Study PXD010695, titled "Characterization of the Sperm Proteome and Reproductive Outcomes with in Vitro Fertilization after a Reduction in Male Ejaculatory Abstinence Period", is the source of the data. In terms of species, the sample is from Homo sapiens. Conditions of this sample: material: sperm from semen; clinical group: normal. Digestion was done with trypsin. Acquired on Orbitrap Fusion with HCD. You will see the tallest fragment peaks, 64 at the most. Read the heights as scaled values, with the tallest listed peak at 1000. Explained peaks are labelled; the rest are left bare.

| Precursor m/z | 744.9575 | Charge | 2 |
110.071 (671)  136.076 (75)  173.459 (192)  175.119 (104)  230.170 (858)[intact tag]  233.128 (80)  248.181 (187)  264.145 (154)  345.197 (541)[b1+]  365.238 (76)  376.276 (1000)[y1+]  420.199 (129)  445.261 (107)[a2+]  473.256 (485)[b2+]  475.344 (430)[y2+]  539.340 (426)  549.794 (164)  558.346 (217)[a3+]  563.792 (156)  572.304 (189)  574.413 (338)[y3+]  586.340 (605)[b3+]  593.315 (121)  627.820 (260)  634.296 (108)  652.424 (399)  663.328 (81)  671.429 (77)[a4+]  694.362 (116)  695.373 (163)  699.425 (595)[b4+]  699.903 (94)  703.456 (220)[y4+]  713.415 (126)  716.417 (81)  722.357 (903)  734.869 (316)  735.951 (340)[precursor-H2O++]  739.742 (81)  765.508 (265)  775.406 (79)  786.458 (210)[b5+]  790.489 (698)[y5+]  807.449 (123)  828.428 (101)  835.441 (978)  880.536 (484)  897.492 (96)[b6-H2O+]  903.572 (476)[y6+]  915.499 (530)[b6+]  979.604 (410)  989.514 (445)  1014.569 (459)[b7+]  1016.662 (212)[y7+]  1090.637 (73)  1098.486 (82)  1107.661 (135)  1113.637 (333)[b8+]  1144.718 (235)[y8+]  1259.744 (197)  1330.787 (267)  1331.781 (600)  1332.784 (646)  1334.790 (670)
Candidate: [+229.1629]-DQLLSEVVK[+229.1629]
Certainty: very strong
Alternatives: -
Mods: a TMT 6/10/11-plex tag on the N-terminus and a TMT 6/10/11-plex tag on K9
Chemical formula: C61[13C]8H119N13[15N]2O20
Calculated monoisotopic mass: 1487.8965 Da
Mass error: +2.7 ppm
Share of listed intensity explained: 45%
Backbone bonds with an ion: 8 of 8
From protein: Cilia- and flagella-associated protein 58 (CFAP58, Q5T655)
Measured neutral mass: 1487.900 Da
Stretches of unproven order: none